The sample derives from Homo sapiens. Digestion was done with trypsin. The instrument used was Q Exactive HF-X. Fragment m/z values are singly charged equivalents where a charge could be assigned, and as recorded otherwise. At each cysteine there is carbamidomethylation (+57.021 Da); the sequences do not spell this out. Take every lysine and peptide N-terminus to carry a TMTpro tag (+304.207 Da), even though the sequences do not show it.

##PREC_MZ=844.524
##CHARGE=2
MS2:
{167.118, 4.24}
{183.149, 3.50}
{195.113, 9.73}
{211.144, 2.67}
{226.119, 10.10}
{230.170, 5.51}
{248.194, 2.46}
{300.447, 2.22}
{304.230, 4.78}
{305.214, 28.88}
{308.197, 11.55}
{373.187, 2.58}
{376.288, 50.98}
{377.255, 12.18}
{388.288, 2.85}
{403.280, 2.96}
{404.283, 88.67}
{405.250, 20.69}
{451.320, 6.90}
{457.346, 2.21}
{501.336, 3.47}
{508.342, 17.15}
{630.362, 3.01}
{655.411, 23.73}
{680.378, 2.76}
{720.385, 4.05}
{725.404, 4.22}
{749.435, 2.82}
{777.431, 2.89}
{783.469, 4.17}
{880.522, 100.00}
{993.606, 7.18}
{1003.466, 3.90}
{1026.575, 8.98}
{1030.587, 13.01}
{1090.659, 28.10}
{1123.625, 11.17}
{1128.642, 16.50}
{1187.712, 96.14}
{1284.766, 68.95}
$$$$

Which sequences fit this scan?
VPPPLPQFGK
Est. probability: 99%

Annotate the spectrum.
167.118 = internal PP-CO; 183.149 = internal PL-CO; 195.113 = internal PP; 211.144 = internal PL; 226.119 = internal PQ; 305.214 = whole tag; 308.197 = internal PPL; 373.187 = internal PQF; 376.288 = a1; 404.283 = b1; 405.250 = internal PPPL; 451.320 = y1; 501.336 = b2; 508.342 = y2; 630.362 = internal PPPLPQ; 655.411 = y3; 680.378 = internal PPLPQF; 783.469 = y4; 880.522 = y5; 993.606 = y6; 1090.659 = y7; 1187.712 = y8; 1284.766 = y9

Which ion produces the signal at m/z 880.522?
m/z 880.522: y5, the last 5 residues (PQFGK), charge 1+.

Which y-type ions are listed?
y1, y2, y3, y4, y5, y6, y7, y8 and y9.

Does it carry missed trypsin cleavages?
None present.